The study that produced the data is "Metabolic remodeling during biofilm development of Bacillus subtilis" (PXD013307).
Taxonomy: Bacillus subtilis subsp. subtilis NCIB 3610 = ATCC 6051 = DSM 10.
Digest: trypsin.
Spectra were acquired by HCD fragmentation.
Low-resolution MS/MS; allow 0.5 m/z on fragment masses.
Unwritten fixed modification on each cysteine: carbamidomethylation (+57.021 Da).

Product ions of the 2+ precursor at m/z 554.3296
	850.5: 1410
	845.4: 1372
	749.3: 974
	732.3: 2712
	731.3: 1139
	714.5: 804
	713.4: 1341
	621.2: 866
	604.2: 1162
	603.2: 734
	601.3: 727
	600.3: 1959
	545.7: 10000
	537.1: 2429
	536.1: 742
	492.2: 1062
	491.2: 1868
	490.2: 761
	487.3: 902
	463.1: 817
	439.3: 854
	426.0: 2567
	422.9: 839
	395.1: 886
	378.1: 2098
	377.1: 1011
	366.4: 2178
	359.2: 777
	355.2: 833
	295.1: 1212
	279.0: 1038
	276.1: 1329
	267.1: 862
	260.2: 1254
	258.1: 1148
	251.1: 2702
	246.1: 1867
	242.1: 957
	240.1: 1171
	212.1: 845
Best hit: QEHILQIVK
Probability: 99%
Formula: C50H86N14O14 | Monoisotopic mass: 1106.6448 Da | Precursor error: -0.1 ppm | Matched intensity: 61% | Bonds covered: 6 of 8 | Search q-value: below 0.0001 | Organism: Bacillus subtilis | Measured neutral mass: 1106.645 Da
Peak assignments: 246.1 is y_2, 359.2 is y_3, 487.3 is y_4, 600.3 is y_5, 713.4 is y_6, 850.5 is y_7, 258.1 is b_2, 395.1 is b_3, 621.2 is b_5, 749.3 is b_6, 377.1 is b_3-H2O, 378.1 is b_3-NH3, 490.2 is b_4-H2O, 491.2 is b_4-NH3, 603.2 is b_5-H2O, 604.2 is b_5-NH3, 731.3 is b_6-H2O, 732.3 is b_6-NH3, 845.4 is b_7-NH3, 545.7 is p-H2O^2, 601.3 is y_5 13C, 714.5 is y_6 13C